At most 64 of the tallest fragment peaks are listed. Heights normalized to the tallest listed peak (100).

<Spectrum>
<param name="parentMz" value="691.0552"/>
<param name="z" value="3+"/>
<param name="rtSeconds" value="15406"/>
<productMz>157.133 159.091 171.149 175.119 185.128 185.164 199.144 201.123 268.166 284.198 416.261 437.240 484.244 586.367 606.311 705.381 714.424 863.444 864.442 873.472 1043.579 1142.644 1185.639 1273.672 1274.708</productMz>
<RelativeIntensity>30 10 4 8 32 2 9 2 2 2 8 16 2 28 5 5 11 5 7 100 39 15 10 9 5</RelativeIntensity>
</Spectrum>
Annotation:
m/z 873.472: y7
m/z 1043.579: y9
m/z 185.128: b2
m/z 157.133: a2
m/z 437.240: y7²⁺
m/z 1142.644: y10
m/z 175.119: y1
m/z 606.311: y4
m/z 705.381: y5
m/z 201.123: int VT
m/z 284.198: b3
m/z 268.166: int GIP
Top hit: ALVTTAAGLMVGIPAVFFHR (high)
Modified residues: none; Precursor mass error: -0.5 ppm; Bonds covered: 8 of 19; Source protein: MotA/TolQ/ExbB proton channel family protein (PP_1898, Q88LN1); Species: Pseudomonas putida; Observed mass: 2070.144 Da

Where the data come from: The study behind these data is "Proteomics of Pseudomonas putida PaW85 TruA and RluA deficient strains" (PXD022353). The sample is from Pseudomonas putida KT2440. Sample details: strain: PaW85 (KT2440 isogenic); material: whole cells; genotype: rluA deletion; medium: M9 glucose + casamino acids; time: mid-log phase. Digest: trypsin. The instrument in this experiment was LTQ Orbitrap XL.